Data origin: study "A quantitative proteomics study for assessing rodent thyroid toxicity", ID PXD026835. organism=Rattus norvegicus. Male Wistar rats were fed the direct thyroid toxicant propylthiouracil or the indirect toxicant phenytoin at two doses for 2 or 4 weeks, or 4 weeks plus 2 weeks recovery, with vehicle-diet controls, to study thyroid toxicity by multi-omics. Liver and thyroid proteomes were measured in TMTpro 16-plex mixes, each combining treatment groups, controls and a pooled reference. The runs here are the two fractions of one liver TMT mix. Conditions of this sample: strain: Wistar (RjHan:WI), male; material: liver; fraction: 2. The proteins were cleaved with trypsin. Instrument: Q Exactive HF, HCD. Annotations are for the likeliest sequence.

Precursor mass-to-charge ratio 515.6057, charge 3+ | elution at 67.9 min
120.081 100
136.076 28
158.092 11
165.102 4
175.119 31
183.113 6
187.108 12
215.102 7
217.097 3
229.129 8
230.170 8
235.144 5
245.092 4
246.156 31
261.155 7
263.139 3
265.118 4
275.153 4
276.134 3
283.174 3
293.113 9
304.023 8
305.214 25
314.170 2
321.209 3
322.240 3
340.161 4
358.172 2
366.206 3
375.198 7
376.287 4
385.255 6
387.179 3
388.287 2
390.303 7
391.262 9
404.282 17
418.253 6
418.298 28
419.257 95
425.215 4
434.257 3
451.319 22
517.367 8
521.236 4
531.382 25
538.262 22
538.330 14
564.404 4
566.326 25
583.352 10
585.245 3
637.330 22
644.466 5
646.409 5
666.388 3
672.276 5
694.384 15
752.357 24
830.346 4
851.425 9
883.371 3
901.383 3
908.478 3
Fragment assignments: y(1) (175.119) | y(2) (246.156) | y(3) (375.198) | y(4) (538.262) | y(5) (637.330) | y(6) (752.357) | y(7) (851.425) | b(1) (419.257) | b(2) (566.326) | b(3) (694.384) | b(5) (908.478) | y(1)-NH3 (158.092) | y(2)-NH3 (229.129) | y(3)-NH3 (358.172) | y(4)-NH3 (521.236) | a(1) (391.262) | a(2) (538.330) | a(3) (666.388) | internal VD-CO (187.108) | internal VD (215.102) | internal VY-CO (235.144) | internal VY (263.139) | internal YE-CO (265.118) | internal FQ (276.134) | internal YE (293.113) | internal VDV (314.170) | imm(F) (120.081) | imm(Y) (136.076) | tag ion (305.214)
Best candidate: [+304.2071]-NFQVDVYEAR
Estimated confidence: 0.99
Alternatives: none close
Molecular formula: C63[13C]7H106N16[15N]2O21
Share of listed intensity explained: 69%
Bonds covered: 9 of 9
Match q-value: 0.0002
Species: Rattus norvegicus
Precursor neutral mass: 1543.795 Da
Residues whose order the peaks leave open: none